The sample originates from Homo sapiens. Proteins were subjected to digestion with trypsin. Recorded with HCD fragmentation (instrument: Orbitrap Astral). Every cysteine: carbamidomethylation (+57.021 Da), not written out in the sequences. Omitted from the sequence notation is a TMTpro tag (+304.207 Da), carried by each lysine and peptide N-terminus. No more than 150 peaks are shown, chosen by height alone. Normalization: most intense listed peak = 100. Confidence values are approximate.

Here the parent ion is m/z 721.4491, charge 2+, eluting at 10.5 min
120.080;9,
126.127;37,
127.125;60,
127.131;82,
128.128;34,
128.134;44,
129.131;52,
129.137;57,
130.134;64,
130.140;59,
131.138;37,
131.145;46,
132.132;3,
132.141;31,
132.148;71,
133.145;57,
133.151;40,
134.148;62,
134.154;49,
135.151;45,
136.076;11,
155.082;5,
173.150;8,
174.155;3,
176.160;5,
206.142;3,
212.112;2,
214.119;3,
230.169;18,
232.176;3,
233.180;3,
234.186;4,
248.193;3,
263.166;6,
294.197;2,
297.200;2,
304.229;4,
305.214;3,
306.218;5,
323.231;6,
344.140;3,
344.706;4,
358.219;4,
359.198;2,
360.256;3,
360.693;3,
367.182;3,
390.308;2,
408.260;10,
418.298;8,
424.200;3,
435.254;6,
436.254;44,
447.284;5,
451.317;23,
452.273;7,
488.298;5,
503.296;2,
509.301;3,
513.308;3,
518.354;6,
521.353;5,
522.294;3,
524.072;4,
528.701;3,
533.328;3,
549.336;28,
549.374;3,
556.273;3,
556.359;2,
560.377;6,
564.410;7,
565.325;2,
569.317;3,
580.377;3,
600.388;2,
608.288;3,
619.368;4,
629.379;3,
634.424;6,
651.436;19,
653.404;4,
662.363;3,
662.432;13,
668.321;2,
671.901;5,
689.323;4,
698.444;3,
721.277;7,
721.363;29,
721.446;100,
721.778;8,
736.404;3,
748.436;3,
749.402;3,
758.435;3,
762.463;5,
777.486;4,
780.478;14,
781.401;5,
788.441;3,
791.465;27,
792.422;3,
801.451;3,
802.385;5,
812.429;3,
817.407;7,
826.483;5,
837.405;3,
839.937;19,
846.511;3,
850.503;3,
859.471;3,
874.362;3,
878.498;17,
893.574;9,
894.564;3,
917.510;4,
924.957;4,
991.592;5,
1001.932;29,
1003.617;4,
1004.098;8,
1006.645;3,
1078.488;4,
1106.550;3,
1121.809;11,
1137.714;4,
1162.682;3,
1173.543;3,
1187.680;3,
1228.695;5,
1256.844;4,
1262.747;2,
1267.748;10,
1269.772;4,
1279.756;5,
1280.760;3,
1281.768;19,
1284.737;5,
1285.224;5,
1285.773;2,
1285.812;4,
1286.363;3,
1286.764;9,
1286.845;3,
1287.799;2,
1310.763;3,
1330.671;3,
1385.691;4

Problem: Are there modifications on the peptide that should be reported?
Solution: No reportable modification.

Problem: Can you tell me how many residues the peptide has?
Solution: 7 residues long.

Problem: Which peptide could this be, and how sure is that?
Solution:
* MLLESLK | confident

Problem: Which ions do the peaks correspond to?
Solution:
126.127	reporter ion
127.125	reporter ion
127.131	reporter ion
128.128	reporter ion
128.134	reporter ion
129.131	reporter ion
129.137	reporter ion
130.134	reporter ion
130.140	reporter ion
131.138	reporter ion
131.145	reporter ion
132.141	reporter ion
132.148	reporter ion
133.145	reporter ion
133.151	reporter ion
134.148	reporter ion
134.154	reporter ion
135.151	reporter ion
305.214	whole tag
408.260	a1
436.254	b1
447.284	y5²⁺
451.317	y1
549.336	b2
564.410	y2
634.424	a3
651.436	y3
662.432	b3
721.446	prec²⁺
762.463	y4-H2O
780.478	y4
791.465	b4
850.503	a5
878.498	b5
893.574	y5
991.592	b6
1006.645	y6

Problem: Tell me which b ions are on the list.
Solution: b1, b2, b3, b4, b5 and b6.

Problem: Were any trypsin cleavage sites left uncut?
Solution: The peptide contains none.

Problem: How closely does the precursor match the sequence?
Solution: Calculated m/z 721.4508 implies an error of -2.4 ppm.